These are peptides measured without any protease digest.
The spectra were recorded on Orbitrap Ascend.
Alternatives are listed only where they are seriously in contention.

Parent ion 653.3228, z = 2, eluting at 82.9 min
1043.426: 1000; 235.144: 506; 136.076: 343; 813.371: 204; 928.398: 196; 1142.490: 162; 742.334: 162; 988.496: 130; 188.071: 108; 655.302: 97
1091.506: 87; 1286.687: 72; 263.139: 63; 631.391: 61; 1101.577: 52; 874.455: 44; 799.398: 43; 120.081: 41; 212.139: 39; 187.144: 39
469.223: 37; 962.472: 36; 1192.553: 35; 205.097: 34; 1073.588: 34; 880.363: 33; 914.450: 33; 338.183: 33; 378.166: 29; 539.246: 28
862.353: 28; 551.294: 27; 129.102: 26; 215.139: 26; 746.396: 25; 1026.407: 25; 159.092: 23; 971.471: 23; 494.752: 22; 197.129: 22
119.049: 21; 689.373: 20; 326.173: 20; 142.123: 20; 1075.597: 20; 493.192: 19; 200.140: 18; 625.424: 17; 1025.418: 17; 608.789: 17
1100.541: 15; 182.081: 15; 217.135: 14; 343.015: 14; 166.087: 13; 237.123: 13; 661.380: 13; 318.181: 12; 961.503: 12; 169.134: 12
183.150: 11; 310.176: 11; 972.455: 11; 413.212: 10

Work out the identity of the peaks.
182.081 is y1, 310.176 is y2, 539.246 is y4, 799.398 is y6, 1091.506 is y8, 1192.553 is y9, 215.139 is b2, 197.129 is b2-H2O, 326.173 is b3-H2O, 187.144 is a2, 120.081 is immonium F, 136.076 is immonium Y

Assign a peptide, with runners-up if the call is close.
LTEYFLNDKY (0.99)
Likely interfering peptide: YVDDASWMRY/2 at m/z 653.28, with 263.139 is b2, 338.183 is y2, 378.166 is b3, 469.223 is y3, 493.192 is b4, 655.302 is y4, 742.334 is y5, 813.371 is y6, 928.398 is y7, 1043.426 is y8, 1142.490 is y9